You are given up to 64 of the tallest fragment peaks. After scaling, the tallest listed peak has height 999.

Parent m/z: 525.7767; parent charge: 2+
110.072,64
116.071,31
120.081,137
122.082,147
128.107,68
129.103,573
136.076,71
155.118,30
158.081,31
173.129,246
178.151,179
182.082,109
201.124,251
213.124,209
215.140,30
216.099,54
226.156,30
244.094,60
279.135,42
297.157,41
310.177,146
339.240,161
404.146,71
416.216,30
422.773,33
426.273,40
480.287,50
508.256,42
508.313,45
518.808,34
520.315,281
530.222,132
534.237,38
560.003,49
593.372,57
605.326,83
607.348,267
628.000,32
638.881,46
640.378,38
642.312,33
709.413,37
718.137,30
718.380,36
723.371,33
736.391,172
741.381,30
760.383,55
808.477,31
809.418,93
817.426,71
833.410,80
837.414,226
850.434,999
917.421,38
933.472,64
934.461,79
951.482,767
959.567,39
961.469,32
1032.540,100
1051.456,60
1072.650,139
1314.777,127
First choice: VTNESPLKY - 0.99
PTMs: none | Error: -0.5 ppm | Matched intensity: 54% | Source protein: Ubiquitin-protein ligase E3A (UBE3A, Q05086) | Protein positions: 740-748 | Organism: Homo sapiens | Observed mass: 1049.539 Da | Order not shown by the fragments: P6-L7
Peak labels: 136.076 = immonium Y, 173.129 = a2, 182.082 = y1, 201.124 = b2, 216.099 = internal TN, 244.094 = internal NE, 297.157 = b3-H2O, 310.177 = y2, 339.240 = internal PLK, 426.273 = internal SPLK, 520.315 = y4, 607.348 = y5, 718.380 = y6-H2O, 723.371 = b7-H2O, 736.391 = y6, 741.381 = b7, 833.410 = y7-NH3, 850.434 = y7, 933.472 = y8-H2O, 934.461 = y8-NH3, 951.482 = y8

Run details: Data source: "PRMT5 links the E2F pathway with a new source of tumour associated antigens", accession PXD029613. The sample originates from Homo sapiens. Experimental condition: strain: HCT116; material: colon cancer cells. Enzyme: none (no digestion step). Spectrometer: Orbitrap Fusion Lumos.